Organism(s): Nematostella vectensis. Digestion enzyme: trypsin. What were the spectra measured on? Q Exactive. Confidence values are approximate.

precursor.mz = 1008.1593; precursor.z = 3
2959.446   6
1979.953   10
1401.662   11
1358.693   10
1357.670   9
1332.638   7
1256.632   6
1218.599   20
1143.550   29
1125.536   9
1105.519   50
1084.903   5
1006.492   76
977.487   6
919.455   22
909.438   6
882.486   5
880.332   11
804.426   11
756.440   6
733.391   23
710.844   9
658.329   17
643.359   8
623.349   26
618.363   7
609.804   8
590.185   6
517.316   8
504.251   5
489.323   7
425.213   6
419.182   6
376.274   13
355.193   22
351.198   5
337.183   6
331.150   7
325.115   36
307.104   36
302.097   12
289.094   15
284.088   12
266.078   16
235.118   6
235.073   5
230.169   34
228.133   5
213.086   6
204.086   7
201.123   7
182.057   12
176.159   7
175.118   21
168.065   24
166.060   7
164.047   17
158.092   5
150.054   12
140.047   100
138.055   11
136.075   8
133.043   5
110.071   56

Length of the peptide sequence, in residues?
Length: 26 residues.

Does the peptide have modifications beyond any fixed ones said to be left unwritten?
Yes, namely a TMT 6/10/11-plex tag on the N-terminus and oxidation on M13.

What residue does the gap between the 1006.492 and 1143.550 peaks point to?
A residue mass of 137.059, that of histidine (H), matches the observed gap of 137.058.

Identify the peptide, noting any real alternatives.
[+229.1629]-SSLTDADADINSM[+15.9949]VTIHPNGDVVYSR
ID confidence: confident, 99%

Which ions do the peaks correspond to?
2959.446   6 n/a
1979.953   10 n/a
1401.662   11 b12-18
1358.693   10 n/a
1357.670   9 y12
1332.638   7 b11
1256.632   6 y11
1218.599   20 b10
1143.550   29 y10
1125.536   9 y10-18
1105.519   50 b9
1084.903   5 n/a
1006.492   76 y9
977.487   6 n/a
919.455   22 b7
909.438   6 y8
882.486   5 n/a
880.332   11 n/a
804.426   11 b6
756.440   6 n/a
733.391   23 b5
710.844   9 n/a
658.329   17 n/a
643.359   8 n/a
623.349   26 y5
618.363   7 b4
609.804   8 n/a
590.185   6 n/a
517.316   8 b3
504.251   5 n/a
489.323   7 a3
425.213   6 y3
419.182   6 n/a
376.274   13 n/a
355.193   22 n/a
351.198   5 n/a
337.183   6 n/a
331.150   7 n/a
325.115   36 n/a
307.104   36 n/a
302.097   12 int. DAD
289.094   15 n/a
284.088   12 n/a
266.078   16 n/a
235.118   6 int. HP
235.073   5 int. SM[+15.9949]
230.169   34 tag ion
228.133   5 int. IN
213.086   6 n/a
204.086   7 n/a
201.123   7 int. SL
182.057   12 n/a
176.159   7 n/a
175.118   21 y1
168.065   24 n/a
166.060   7 n/a
164.047   17 n/a
158.092   5 y1-17
150.054   12 n/a
140.047   100 n/a
138.055   11 n/a
136.075   8 imm. Y
133.043   5 n/a
110.071   56 imm. H

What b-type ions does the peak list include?
b3, b4, b5, b6, b7, b9, b10 and b11.

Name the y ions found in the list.
y1, y3, y5, y8, y9, y10, y11 and y12.

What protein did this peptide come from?
Uncharacterized protein (NEMVEDRAFT_v1g114264, A7SDE9), residues 71 to 96.

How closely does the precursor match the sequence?
The m/z calculates to 1008.1590, so the error is +0.3 ppm.